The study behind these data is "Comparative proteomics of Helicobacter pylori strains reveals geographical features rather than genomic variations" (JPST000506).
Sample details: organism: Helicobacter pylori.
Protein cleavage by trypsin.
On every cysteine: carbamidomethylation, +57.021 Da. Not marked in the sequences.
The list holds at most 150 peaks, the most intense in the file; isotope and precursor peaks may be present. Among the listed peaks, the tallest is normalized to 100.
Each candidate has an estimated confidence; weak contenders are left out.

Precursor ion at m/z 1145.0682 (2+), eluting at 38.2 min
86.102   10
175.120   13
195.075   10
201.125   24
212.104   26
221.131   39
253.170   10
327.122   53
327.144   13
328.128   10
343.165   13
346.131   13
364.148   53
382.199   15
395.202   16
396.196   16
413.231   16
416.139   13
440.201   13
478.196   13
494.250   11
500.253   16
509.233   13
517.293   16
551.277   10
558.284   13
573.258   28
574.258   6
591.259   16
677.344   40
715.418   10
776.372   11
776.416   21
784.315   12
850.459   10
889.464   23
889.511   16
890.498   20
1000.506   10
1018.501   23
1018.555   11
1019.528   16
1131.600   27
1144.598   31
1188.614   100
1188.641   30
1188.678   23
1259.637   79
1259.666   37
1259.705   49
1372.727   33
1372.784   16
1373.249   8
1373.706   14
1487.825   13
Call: TFDLNPNDIAGLELVCQTLR
Confidence: 0.90
Runners-up: none
Modified residues: only the fixed ones | Mass error: -11.0 ppm | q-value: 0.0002 | Source protein: 1-deoxy-D-xylulose-5-phosphate synthase (dxs, O25121) | Protein positions: 7-26 | Order taken from the database: T1-D3, L4-N7, C16-L19
Annotated peaks:
- 175.120: y1
- 221.131: a2
- 343.165: internal DLN
- 364.148: b3
- 573.258: b5-H2O
- 574.258: b5-H2O isotope
- 677.344: y5
- 776.416: y6
- 889.511: y7
- 1000.506: y8-H2O
- 1018.555: y8
- 1131.600: y9
- 1188.641: y10
- 1259.666: y11
- 1372.784: y12
- 1487.825: y13